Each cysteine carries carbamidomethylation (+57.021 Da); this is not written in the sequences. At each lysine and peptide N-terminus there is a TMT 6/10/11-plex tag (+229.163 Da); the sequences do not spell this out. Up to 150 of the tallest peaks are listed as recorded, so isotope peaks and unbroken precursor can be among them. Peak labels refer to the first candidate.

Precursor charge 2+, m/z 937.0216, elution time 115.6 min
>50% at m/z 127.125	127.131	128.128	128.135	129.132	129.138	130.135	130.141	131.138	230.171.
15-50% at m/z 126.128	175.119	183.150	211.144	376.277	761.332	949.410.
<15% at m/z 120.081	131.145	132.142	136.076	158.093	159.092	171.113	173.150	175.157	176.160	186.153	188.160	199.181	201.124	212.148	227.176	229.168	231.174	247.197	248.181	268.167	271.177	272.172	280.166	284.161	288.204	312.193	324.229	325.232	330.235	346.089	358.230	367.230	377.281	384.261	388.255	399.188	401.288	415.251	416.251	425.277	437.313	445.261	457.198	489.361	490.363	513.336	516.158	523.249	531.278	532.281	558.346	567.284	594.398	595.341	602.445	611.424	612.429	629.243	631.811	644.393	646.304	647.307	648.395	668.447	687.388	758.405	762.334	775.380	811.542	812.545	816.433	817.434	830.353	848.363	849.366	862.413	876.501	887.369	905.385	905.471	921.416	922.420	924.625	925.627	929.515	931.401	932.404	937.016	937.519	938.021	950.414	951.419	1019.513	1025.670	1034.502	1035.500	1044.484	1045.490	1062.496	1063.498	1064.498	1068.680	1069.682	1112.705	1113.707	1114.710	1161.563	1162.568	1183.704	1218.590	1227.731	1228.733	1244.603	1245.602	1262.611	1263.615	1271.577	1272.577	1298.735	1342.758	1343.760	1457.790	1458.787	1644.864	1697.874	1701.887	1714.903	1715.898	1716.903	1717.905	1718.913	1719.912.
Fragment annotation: 175.12 is y1; 288.20 is y2; 401.29 is y3; 611.42 is y5; 811.54 is y7; 924.63 is y8; 1025.67 is y9; 513.34 is y9^2+; 1112.71 is y10; 1227.73 is y11; 1342.76 is y12; 1457.79 is y13; 416.25 is b1; 531.28 is b2; 646.30 is b3; 761.33 is b4; 848.36 is b5; 949.41 is b6; 1062.50 is b7; 1161.56 is b8; 1262.61 is b9; 158.09 is y1-NH3; 271.18 is y2-NH3; 384.26 is y3-NH3; 594.40 is y5-NH3; 830.35 is b5-H2O; 931.40 is b6-H2O; 1044.48 is b7-H2O; 1244.60 is b9-H2O; 388.26 is a1; 921.42 is a6; 1034.50 is a7; 937.02 is parent^2+; 312.19 is int(TPI); 324.23 is int(PII); 346.09 is int(DDD); 425.28 is int(TPII); 437.31 is int(PIIL); 159.09 is W immonium; 230.17 is intact tag; 126.13 is tag reporter; 127.13 is tag reporter; 127.13 is tag reporter; 128.13 is tag reporter; 128.14 is tag reporter; 129.13 is tag reporter; 129.14 is tag reporter; 130.14 is tag reporter; 130.14 is tag reporter; 131.14 is tag reporter; 131.15 is tag reporter; 132.14 is tag reporter M+1; 231.17 is intact tag M+1; 325.23 is int(PII) M+1; 532.28 is b2 M+1; 612.43 is y5 M+1; 647.31 is b3 M+1; 762.33 is b4 M+1; 812.55 is y7 M+1; 849.37 is b5 M+1; 922.42 is a6 M+1; 925.63 is y8 M+1; 932.40 is b6-H2O M+1; 950.41 is b6 M+1; 951.42 is b6 M+2; 1035.50 is a7 M+1; 1045.49 is b7-H2O M+1; 1063.50 is b7 M+1; 1064.50 is b7 M+2; 1113.71 is y10 M+1; 1114.71 is y10 M+2; 1162.57 is b8 M+1; 1228.73 is y11 M+1; 1245.60 is b9-H2O M+1; 1263.62 is b9 M+1; 1343.76 is y12 M+1; 1458.79 is y13 M+1
Possible identities:
- WDDDSTIVTPIILR (prob. 0.99)
Elemental formula: C82[13C]4H138N19[15N]O26 | Share of listed intensity explained: 78% | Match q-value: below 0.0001 | From protein: 1-phosphatidylinositol 4,5-bisphosphate phosphodiesterase beta-1 (Plcb1, Q9Z1B3) | Position in protein: 31-44 | Taxon: Mus musculus | Precursor neutral mass: 1872.029 Da | Stretches of unproven order: P10-I11
Probably mixed in: HIDYFNNQIIVDLVEQQHK (3+, m/z 937.85): 376.28 is y1; 595.34 is b3; 758.41 is b4; 905.47 is b5; 1019.51 is b6; 1701.89 is b12

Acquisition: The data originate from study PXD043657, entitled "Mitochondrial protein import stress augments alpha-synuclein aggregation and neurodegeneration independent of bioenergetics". Sample species: Mus musculus. Digestion enzyme: trypsin. Instrument of acquisition: Orbitrap Fusion Lumos.